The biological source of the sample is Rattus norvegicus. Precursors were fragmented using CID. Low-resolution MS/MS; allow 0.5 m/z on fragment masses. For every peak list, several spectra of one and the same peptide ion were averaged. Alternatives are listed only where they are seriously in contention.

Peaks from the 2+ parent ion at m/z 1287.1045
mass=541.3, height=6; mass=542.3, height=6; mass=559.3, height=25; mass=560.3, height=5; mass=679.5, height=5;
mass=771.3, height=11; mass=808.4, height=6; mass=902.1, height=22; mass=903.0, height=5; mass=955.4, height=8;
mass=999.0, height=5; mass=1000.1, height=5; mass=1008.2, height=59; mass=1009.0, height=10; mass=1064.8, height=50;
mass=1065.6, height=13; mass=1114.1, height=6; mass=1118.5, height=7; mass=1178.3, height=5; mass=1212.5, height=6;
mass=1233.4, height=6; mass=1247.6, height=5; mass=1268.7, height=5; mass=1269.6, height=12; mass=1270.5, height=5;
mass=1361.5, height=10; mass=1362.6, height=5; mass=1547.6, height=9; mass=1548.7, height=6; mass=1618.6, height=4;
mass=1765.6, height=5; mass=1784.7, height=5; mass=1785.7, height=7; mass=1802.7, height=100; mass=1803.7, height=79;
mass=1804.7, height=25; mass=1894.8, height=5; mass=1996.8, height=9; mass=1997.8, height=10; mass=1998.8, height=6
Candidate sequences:
- MSQVLPDPGTWNEYFETFINGK (prob. 0.99)
PTMs: none
Theoretical neutral mass: 2572.1944 Da
Matched intensity: 82%
Backbone bonds with an ion: 12 of 21
Order not shown by the fragments: M1-S2, P6-D7, P8-T10, T17-K22
Ions assigned: 679.5 = y6, 808.4 = y7, 955.4 = y8, 1118.5 = y9, 1247.6 = y10, 1361.5 = y11, 1547.6 = y12, 1802.7 = y15, 902.1 = y15 2+, 1008.2 = y17 2+, 1064.8 = y18 2+, 1114.1 = y19 2+, 1178.3 = y20 2+, 559.3 = b5, 771.3 = b7, 1212.5 = b11, 1618.6 = b14, 1765.6 = b15, 1894.8 = b16, 1784.7 = y15-H2O, 1785.7 = y15-NH3, 1996.8 = y17-H2O, 999.0 = y17-H2O 2+, 541.3 = b5-H2O, 542.3 = b5-NH3, 1362.6 = y11 isotope, 1548.7 = y12 isotope, 1803.7 = y15 isotope